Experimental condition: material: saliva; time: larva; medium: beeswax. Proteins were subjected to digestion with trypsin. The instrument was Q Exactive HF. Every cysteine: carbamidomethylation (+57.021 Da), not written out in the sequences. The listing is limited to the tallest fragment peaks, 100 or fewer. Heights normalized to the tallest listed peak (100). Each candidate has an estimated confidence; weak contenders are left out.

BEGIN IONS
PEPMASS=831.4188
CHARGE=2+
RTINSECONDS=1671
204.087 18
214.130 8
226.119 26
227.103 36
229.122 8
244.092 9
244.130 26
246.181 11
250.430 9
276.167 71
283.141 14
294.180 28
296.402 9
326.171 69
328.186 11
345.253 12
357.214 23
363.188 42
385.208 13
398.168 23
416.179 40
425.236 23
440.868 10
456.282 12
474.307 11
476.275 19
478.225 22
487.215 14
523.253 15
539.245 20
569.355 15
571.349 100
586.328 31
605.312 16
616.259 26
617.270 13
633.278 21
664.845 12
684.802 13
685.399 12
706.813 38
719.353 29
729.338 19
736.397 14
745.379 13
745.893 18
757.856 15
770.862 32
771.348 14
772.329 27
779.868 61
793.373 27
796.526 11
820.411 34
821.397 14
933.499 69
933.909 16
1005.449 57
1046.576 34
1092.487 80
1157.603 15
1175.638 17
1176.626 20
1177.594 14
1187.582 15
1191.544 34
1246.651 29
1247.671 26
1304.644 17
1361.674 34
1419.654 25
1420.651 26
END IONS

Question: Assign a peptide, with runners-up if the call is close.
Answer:
#1 GDKDAEILTNEISEK [99%]

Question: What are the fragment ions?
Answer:
283.141	b(3)-H2O
363.188	y(3)
398.168	b(4)-H2O
416.179	b(4)
476.275	y(4)
487.215	b(5)
605.312	y(5)
616.259	b(6)
719.353	y(6)
729.338	b(7)
736.397	y(13)-H2O^2+
745.379	y(13)^2+
820.411	y(7)
933.499	y(8)
1046.576	y(9)
1157.603	y(10)-H2O
1175.638	y(10)
1246.651	y(11)
1361.674	y(12)

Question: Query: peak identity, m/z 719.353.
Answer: The peak at m/z 719.353 comes from y(6), that is, the last 6 residues (NEISEK), charge 1+.

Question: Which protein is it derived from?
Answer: Uncharacterized protein LOC113516465 (LOC113516465, A0A6J1WNJ3), residues 196 to 210 (other genes whose proteins hold it: 1).